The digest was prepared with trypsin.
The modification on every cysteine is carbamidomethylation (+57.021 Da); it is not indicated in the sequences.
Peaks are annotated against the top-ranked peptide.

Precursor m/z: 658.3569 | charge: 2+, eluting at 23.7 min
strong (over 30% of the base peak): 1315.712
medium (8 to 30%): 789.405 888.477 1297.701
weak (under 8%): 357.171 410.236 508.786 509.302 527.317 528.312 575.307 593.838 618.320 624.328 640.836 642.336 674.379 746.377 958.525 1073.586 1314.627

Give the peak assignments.
b4-H2O (410.236); y9(2+) (508.786); b5-H2O (509.302); b5 (527.317); y5 (575.307); y11(2+) (593.838); b6-H2O (624.328); b6 (642.336); y6 (674.379); y7 (789.405); y8 (888.477); y10 (1073.586); precursor (1315.712)

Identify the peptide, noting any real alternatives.
ELGKVDVETAVR
Confidence: 0.99

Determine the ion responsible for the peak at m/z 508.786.
m/z 508.786 = y9(2+); the last 9 residues (KVDVETAVR), charge 2+.

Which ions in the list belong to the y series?
y5, y6, y7, y8, y9, y10 and y11.

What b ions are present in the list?
b5 and b6.

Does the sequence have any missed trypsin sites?
Missed cleavage count: 1; located after K4.